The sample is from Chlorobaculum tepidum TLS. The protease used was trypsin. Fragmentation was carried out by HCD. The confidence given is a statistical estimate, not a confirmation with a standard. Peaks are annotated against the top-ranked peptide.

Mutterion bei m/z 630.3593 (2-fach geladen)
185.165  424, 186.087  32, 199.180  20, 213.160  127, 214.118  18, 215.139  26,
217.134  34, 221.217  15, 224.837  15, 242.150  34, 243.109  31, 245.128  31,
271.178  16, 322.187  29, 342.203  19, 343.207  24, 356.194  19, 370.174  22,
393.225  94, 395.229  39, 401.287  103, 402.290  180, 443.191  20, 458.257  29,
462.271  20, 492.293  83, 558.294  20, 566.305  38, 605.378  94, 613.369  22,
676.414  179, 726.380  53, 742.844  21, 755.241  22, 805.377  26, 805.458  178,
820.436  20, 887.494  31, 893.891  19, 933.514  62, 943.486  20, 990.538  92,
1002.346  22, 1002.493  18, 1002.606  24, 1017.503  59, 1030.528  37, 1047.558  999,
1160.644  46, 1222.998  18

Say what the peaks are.
322.187 y2 +FR; 393.225 y3 +A; 492.293 y4 +V; 605.378 y5 +L; 676.414 y6 +A; 805.458 y7 +E; 933.514 y8 +Q; 990.538 y9 +G; 1047.558 y10 +G; 1160.644 y11 +I; 213.160 b2 +VI; 458.257 y8-H2O++; 1030.528 y10-NH3; 185.165 a2; 186.087 int. GQ; 243.109 int. GGQ; 356.194 int. IGGQ

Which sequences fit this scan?
VIGGQEALVAFR - 0.99

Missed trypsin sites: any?
None.

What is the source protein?
Alpha-amylase family protein (CT0340, Q8KFI6), residues 51 to 62.

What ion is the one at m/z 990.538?
At m/z 990.538 the ion is y9, which denotes the last 9 residues (GQEALVAFR), charge 1+.

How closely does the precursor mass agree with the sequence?
The m/z calculates to 630.3590, so the error is +0.5 ppm.